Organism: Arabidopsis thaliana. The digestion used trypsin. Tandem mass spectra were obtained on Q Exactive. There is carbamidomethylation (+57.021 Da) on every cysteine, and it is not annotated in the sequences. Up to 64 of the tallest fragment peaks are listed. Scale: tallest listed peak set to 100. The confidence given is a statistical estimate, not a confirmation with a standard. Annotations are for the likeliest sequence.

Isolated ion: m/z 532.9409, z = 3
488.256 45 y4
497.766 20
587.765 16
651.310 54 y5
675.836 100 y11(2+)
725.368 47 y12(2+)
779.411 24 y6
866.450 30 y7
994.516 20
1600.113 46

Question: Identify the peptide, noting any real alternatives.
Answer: FVLNEQSKYPESR
How sure: 99%

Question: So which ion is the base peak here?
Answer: The ion y11(2+) gives the peak at m/z 675.836; it corresponds to the last 11 residues (LNEQSKYPESR), charge 2+.